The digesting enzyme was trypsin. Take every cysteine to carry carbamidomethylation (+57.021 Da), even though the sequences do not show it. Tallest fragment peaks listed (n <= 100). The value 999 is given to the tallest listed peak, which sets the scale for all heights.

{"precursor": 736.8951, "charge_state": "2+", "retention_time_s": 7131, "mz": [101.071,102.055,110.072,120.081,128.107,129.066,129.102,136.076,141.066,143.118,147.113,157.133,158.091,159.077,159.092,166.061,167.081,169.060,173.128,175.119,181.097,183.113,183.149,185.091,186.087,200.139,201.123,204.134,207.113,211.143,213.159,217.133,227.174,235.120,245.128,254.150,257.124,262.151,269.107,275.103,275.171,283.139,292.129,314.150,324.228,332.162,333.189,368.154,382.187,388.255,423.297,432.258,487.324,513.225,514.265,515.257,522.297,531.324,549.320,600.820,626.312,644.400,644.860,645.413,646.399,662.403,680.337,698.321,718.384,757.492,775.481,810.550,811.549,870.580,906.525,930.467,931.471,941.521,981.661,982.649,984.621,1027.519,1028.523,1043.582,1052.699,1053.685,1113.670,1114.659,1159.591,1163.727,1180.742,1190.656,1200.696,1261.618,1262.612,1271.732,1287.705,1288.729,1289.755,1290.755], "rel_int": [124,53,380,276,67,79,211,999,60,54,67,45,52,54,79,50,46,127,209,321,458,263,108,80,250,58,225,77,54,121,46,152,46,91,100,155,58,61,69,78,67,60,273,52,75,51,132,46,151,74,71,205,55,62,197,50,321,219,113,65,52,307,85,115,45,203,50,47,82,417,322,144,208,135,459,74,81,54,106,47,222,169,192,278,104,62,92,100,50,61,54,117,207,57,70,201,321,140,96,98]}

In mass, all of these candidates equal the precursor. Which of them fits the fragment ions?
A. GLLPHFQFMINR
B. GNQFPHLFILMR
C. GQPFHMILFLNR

The answer is GQPFHMILFLNR, option C. Matched b and y ions by option: 2 for A, 1 for B and 12 for C.

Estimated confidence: 99%
Matched peaks:
  175.12 y1
  549.32 y4
  662.40 y5
  775.48 y6
  906.53 y7
  1043.58 y8
  522.30 y8++
  1190.66 y9
  1287.71 y10
  186.09 b2
  283.14 b3
  698.32 b6
  169.06 b2-NH3
  158.09 a2
  382.19 PFH internal
  513.23 PFHM internal
  626.31 PFHMI internal
  101.07 immonium Q
  110.07 immonium H
  120.08 immonium F
Probably co-isolated: YQQAGLPLIVLAGK (2+, m/z 735.94): y1 147.11, y2 204.13, y3 275.17, b2 292.13, y4 388.26, y5 487.32, y8 810.55